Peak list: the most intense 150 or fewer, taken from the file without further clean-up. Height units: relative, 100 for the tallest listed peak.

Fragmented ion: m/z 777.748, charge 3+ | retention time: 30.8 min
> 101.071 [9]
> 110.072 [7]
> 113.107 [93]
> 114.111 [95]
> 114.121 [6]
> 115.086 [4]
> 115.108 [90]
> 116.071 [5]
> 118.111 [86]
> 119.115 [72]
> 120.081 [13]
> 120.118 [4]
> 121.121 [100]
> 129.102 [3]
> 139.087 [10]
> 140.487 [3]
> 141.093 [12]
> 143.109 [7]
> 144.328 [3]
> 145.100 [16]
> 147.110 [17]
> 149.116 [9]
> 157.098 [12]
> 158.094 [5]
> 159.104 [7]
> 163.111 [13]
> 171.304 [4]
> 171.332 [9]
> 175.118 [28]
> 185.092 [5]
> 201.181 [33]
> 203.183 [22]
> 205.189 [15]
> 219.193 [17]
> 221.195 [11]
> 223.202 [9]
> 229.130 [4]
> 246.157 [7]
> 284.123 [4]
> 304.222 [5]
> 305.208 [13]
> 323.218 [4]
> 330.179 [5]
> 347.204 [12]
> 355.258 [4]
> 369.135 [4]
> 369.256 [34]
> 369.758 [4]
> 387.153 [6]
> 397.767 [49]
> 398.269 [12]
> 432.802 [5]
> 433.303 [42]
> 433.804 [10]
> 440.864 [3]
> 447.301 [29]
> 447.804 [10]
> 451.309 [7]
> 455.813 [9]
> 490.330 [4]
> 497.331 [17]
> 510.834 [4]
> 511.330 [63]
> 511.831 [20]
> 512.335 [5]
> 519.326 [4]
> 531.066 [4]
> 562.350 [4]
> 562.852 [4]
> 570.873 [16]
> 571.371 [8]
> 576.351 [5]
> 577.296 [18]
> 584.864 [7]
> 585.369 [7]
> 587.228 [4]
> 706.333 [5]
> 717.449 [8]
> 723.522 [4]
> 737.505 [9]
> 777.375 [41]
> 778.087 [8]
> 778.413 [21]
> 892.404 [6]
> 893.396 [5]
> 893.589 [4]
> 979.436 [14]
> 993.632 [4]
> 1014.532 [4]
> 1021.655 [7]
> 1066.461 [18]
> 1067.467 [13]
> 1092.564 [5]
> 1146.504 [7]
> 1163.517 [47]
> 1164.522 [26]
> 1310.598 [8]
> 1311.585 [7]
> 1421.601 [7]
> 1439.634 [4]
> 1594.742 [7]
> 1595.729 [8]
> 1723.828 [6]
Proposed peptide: (itraq8)-K(itraq8)GVQFPSSDAETETAR
Estimated confidence: 0.99
PTMs: an iTRAQ 8-plex tag on the N-terminus and an iTRAQ 8-plex tag on K1
Chemical formula: C86[13C]14H163N27[15N]2O34
Cleavages seen: 13 of 15
Residues the ladder does not order: D9-A10, T12-E13
Peak annotations: [(101.07, "Imm-Q"), (113.11, "tag reporter"), (114.11, "tag reporter"), (114.12, "tag reporter"), (115.11, "tag reporter"), (118.11, "tag reporter"), (119.12, "tag reporter"), (120.12, "tag reporter"), (121.12, "tag reporter"), (129.10, "internal GV-CO"), (157.10, "internal GV"), (158.09, "y1-NH3"), (175.12, "y1"), (185.09, "internal PS"), (229.13, "y2-NH3"), (246.16, "y2"), (330.18, "y3-NH3"), (347.20, "y3"), (369.26, "b1^2+"), (369.76, "b1^2+ iso1"), (397.77, "b2^2+"), (398.27, "b2^2+ iso1"), (447.30, "b3^2+"), (447.80, "b3^2+ iso1"), (511.33, "b4^2+"), (511.83, "b4^2+ iso1"), (512.34, "b4^2+ iso2"), (576.35, "b5-NH3^2+"), (577.30, "y5"), (584.86, "b5^2+"), (585.37, "b5^2+ iso1"), (587.23, "internal PSSDAE"), (706.33, "y6"), (737.51, "b1"), (892.40, "y8"), (893.59, "b3"), (979.44, "y9"), (1021.66, "b4"), (1066.46, "y10"), (1067.47, "y10 iso1"), (1146.50, "y11-NH3"), (1163.52, "y11"), (1164.52, "y11 iso1"), (1310.60, "y12"), (1421.60, "y13-NH3"), (1594.74, "y15")]

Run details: Sampled organism(s): Capra hircus. The sample: strain: Anhui white goat; material: ovary; itraq mix: prepubertal and pubertal ovaries. Enzyme used for proteolysis: trypsin. MS/MS acquired on Q Exactive HF.